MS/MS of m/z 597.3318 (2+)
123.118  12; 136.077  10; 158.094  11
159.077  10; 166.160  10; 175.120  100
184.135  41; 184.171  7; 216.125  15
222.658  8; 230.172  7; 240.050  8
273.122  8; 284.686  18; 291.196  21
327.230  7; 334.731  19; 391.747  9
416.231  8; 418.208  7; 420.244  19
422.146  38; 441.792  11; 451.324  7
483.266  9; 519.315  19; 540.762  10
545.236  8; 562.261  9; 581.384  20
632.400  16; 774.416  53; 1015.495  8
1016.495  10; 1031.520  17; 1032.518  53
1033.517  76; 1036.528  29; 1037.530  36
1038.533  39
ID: [TMTpro]-DVIGSQDR
Confidence in the match: 99%
Modifications: a TMTpro tag on the N-terminus
Molecular formula: C43[13C]7H85N13[15N]2O18
Theoretical neutral mass: 1192.6373 Da
Explained intensity: 30%
Cleavages seen: 5 of 7
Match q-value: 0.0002
From protein: Ubiquitin carboxyl-terminal hydrolase 54 (Usp54, Q8BL06)
Location: 1095-1102
Order not fixed by the main ion series: G4-S5, Q6-D7
Fragment annotation: y1-NH3 (158.09) | y1 (175.12) | y2-NH3 (273.12) | y3 (418.21) | b1 (420.24) | b2 (519.32) | y5-NH3 (545.24) | y5 (562.26) | b3 (632.40) | y7 (774.42)

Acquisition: This sample is of Mus musculus origin. Sample conditions: run type: fraction series; material: cerebellum; fraction: 42. The protease used was trypsin. For these measurements the instrument was Orbitrap Exploris 480 and fragmentation was done by HCD.